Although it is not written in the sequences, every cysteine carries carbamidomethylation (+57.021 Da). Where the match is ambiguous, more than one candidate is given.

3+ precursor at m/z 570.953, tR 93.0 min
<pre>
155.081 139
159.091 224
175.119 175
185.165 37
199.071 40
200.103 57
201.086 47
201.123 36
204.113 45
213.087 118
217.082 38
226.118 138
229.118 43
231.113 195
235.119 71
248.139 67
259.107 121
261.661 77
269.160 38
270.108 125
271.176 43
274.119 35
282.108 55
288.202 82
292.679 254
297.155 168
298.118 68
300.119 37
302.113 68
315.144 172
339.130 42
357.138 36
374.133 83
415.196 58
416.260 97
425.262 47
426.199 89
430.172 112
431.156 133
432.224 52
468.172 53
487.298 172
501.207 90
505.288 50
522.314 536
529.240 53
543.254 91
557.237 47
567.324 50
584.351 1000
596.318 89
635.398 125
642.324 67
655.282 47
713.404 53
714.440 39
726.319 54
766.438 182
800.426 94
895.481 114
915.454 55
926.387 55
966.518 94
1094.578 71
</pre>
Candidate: IDWQVGPDSEPAQLR
Probability: 99%
Formula: C75H115N21O25
Calculated mass: 1709.8373 Da
Explained intensity: 47%
Bonds covered: 11 of 14
Organism: Ruegeria pomeroyi
Residues the ladder does not order: I1-D2, G6-P7, S9-E10
Peak labels:
175.119: y(1)
288.202: y(2)
416.260: y(3)
487.298: y(4)
584.351: y(5)
292.679: y(5)++
800.426: y(7)
915.454: y(8)
229.118: b(2)
415.196: b(3)
543.254: b(4)
642.324: b(5)
271.176: y(2)-NH3
567.324: y(5)-NH3
201.123: a(2)
270.108: internal GPD
282.108: internal PDS-H2O
297.155: internal PAQ
300.119: internal PDS
357.138: internal GPDS
426.199: internal EPAQ
430.172: internal DWQ
529.240: internal DWQV
159.091: imm(W)
Probably co-isolated: QFDGAPGAAEMLPHIR/3 at m/z 570.62, with y(3) 425.262, y(4) 522.314, y(5) 635.398, y(6) 766.438, y(7) 895.481, y(8) 966.518, y(10) 1094.578

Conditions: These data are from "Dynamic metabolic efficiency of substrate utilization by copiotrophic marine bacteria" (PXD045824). Species in the dataset: Alteromonas macleodii and Ruegeria pomeroyi DSS-3. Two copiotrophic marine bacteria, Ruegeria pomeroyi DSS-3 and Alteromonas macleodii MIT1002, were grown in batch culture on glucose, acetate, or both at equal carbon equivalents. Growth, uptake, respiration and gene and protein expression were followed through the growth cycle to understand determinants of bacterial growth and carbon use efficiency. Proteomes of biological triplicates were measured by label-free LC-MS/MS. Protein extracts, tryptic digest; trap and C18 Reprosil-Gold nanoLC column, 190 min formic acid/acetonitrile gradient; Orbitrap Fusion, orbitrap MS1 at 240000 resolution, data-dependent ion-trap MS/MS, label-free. Experimental condition: strain: DSS-3; material: cells; medium: acetate. Proteins were proteolysed with trypsin. MS used: Orbitrap Fusion.